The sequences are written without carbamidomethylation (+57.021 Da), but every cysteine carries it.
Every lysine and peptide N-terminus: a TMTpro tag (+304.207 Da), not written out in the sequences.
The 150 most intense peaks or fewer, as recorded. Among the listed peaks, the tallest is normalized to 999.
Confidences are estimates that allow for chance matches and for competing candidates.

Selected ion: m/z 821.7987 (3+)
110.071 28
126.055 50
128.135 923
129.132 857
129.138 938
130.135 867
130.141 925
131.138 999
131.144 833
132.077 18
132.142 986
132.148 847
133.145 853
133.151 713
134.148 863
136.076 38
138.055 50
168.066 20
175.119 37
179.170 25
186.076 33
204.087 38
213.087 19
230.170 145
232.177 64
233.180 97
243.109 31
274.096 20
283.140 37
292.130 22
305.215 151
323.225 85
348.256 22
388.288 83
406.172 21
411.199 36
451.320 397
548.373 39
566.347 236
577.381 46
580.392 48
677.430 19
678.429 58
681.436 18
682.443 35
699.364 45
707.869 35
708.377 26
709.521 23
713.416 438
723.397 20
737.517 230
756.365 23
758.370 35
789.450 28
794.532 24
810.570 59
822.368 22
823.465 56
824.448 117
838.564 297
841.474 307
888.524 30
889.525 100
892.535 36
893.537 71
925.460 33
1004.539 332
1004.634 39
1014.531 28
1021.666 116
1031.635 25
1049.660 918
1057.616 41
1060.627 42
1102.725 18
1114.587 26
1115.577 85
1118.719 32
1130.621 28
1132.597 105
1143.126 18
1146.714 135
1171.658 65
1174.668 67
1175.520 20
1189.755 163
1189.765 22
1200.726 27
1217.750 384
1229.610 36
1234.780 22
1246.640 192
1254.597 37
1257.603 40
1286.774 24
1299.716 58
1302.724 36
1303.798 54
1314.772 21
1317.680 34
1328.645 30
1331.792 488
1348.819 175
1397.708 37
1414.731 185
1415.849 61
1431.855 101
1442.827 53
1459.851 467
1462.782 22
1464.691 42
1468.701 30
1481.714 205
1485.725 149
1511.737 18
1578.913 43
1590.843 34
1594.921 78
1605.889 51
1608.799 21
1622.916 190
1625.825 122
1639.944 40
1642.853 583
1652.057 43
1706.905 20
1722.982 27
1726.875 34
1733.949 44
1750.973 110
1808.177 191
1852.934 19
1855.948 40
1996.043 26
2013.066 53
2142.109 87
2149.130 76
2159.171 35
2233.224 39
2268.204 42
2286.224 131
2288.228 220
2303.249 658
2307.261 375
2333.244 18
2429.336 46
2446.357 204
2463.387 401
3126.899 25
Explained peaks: y1 = 451.32 | y2 = 566.35 | y3 = 713.42 | y4 = 841.47 | y5 = 1004.54 | y6 = 1132.60 | y7 = 1246.64 | y8 = 1317.68 | y9 = 1414.73 | y9^2 = 707.87 | y11 = 1625.83 | y12 = 1726.88 | b1 = 737.52 | b2 = 838.56 | b4 = 1049.66 | b5 = 1146.71 | b6 = 1217.75 | b7 = 1331.79 | b8 = 1459.85 | b9 = 1622.92 | b10 = 1750.97 | b12 = 2013.07 | y4-H2O = 823.47 | y4-NH3 = 824.45 | y6-H2O = 1114.59 | y6-NH3 = 1115.58 | y7-NH3 = 1229.61 | y9-NH3 = 1397.71 | y10-NH3 = 1511.74 | y11-NH3 = 1608.80 | b6-NH3 = 1200.73 | b7-NH3 = 1314.77 | b8-NH3 = 1442.83 | b9-NH3 = 1605.89 | b10-NH3 = 1733.95 | b12-NH3 = 1996.04 | a1 = 709.52 | a2 = 810.57 | a4 = 1021.67 | a5 = 1118.72 | a6 = 1189.76 | a7 = 1303.80 | a8 = 1431.86 | a9 = 1594.92 | a10 = 1722.98 | prec = 2463.39 | int. NQ = 243.11 | int. NPA = 283.14 | int. QY = 292.13 | int. NQY = 406.17 | int. PANQ = 411.20 | Y immonium = 136.08 | intact tag = 305.22 | tag reporter = 128.14 | tag reporter = 129.13 | tag reporter = 129.14 | tag reporter = 130.14 | tag reporter = 130.14 | tag reporter = 131.14 | tag reporter = 131.14 | tag reporter = 132.14 | tag reporter = 132.15 | tag reporter = 133.15 | tag reporter = 133.15 | tag reporter = 134.15 | y9^2 M+1 = 708.38
Sequence: KTPNPANQYQFDK 99%
Elemental formula: C93[13C]21H178N22[15N]6O31 | Backbone bonds with an ion: 11 of 12 | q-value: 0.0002 | Organism: Rattus norvegicus

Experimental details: The sample was prepared from Rattus norvegicus. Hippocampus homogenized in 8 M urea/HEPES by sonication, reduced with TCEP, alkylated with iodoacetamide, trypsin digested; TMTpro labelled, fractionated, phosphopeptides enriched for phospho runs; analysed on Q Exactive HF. Recorded for this sample: material: hippocampus; time: aged (70 weeks old at start); tmt mix: ethanol gavage and water gavage rats; fraction: 12. Protein cleavage by trypsin. Instrument = Q Exactive HF.